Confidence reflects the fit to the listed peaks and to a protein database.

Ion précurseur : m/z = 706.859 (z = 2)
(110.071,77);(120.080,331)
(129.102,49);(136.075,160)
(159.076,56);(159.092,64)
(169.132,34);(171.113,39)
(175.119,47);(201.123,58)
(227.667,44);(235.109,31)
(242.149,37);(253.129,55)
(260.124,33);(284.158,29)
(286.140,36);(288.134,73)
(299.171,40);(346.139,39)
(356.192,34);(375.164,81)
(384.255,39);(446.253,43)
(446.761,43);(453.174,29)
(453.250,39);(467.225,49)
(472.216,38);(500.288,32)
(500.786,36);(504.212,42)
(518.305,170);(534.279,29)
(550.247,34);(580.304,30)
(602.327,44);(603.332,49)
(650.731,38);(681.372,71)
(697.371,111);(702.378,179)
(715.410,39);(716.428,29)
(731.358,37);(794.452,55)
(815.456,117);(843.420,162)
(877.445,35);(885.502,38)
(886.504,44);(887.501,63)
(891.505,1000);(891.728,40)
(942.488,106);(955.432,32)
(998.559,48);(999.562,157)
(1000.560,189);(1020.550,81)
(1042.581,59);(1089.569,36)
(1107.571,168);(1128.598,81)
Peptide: ASFSEPLYPVFR [0.99]
Theoretical neutral mass: 1411.7136 Da
Share of listed intensity explained: 47%
Bond coverage: 8 of 11
Protein match: Butyrophilin subfamily 3 member A3 (BTN3A3, O00478)
Residues: 489-500
Species: Homo sapiens
Observed mass: 1411.703 Da
Order not fixed by the main ion series: A1-S2, P9-F11
Peak labels: 120.08 imm(F); 136.08 imm(Y); 159.08 b(2); 175.12 y(1); 235.11 internal-SF; 288.13 b(3)-18; 375.16 b(4)-18; 446.25 y(7)^2; 504.21 b(5)-18; 518.31 y(4); 681.37 y(5); 794.45 y(6); 891.51 y(7); 1020.55 y(8); 1089.57 y(9)-18; 1107.57 y(9)

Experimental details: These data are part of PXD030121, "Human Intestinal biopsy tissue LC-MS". The biological material was derived from Homo sapiens. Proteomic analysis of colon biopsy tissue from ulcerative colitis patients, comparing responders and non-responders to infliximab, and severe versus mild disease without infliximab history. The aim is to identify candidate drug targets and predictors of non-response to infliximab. The sample: material: colon biopsy tissue; clinical group: severe ulcerative colitis; treatment: none (no infliximab history). Protease for the digest: trypsin. Instrument and fragmentation method: Orbitrap Exploris 480, HCD.